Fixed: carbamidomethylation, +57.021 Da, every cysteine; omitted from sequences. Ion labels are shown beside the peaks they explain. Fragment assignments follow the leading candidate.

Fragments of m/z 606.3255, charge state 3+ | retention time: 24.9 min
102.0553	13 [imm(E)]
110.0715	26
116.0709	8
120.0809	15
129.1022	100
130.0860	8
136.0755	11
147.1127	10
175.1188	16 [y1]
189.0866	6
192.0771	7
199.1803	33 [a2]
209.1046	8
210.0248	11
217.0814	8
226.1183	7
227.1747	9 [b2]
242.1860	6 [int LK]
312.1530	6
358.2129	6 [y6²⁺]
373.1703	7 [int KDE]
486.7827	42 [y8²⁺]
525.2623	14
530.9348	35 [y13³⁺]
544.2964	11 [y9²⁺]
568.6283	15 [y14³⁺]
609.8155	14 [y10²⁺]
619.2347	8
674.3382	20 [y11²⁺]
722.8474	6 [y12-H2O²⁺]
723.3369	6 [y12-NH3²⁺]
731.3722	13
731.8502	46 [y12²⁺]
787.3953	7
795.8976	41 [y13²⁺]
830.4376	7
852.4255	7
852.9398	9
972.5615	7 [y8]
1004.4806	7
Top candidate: ILKDEMN[Deamidated]KEIEAARR (99%)
Mods: deamidation on N7; Precursor mass error: +1.9 ppm; Share of listed intensity explained: 52%; Protein match: Outer dense fiber protein 2 (ODF2, Q5BJF6); Residues: 573-587; Taxon: Homo sapiens; Residues whose order the peaks leave open: K8-E9, I10-R14

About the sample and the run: Source organism: Homo sapiens. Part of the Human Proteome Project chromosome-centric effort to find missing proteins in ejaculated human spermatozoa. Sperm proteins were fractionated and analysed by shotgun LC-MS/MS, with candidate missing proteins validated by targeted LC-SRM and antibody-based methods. Recorded for this sample: material: ejaculated spermatozoa. Enzymatic digestion was performed using trypsin. Fragmentation | HCD.